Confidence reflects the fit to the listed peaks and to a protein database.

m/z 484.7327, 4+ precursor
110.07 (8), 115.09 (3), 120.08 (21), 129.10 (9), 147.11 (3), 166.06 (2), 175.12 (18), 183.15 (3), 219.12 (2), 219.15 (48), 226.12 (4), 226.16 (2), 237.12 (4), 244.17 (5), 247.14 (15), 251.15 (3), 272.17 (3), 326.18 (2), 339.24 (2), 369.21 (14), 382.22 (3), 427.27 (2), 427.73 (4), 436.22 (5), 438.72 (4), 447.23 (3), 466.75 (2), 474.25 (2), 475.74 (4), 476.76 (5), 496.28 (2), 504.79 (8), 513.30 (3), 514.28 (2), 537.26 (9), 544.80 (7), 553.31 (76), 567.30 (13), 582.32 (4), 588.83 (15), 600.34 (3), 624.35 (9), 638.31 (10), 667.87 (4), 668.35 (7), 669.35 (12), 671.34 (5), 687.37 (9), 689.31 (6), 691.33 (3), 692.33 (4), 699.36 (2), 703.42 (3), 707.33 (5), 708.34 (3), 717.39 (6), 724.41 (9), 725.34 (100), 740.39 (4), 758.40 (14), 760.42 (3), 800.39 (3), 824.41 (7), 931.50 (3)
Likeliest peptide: KVQAEDEADGPQTPHASR - 0.99
Modified residues: none
Monoisotopic mass: 1934.9082 Da
Error: -3.4 ppm
Matched intensity: 30%
Bond coverage: 9 of 17
Source protein: CAP-Gly domain containing linker protein 1 (CLIP1, A0A3Q1MMB2)
Protein's organism: Bos taurus
Stretches of unproven order: K1-A4, E5-D6, P11-Q12, P14-S17
Fragment annotation: 110.07 H immonium | 175.12 y1 | 427.27 b4 | 436.22 b8(2+) | 438.72 y8-NH3(2+) | 447.23 y8(2+) | 475.74 y9(2+) | 567.30 y5 | 668.35 y6 | 671.34 b6 | 725.34 b14-NH3(2+) | 800.39 b7
Apparently also in the isolation window: KPLSSSSAAPQRPITTHR (4+), giving 339.24 b3 | 513.30 b5 | 687.37 b7 | 724.41 y6 | 758.40 b8

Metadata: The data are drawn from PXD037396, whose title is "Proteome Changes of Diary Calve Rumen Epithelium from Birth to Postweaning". In terms of species, the sample is from Bos taurus. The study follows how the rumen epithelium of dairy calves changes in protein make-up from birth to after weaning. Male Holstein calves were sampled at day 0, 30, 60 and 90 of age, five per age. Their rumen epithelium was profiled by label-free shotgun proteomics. Sample details: strain: Holstein; material: rumen epithelium. Cleavage enzyme: trypsin. Run on Q Exactive HF, fragmented with HCD.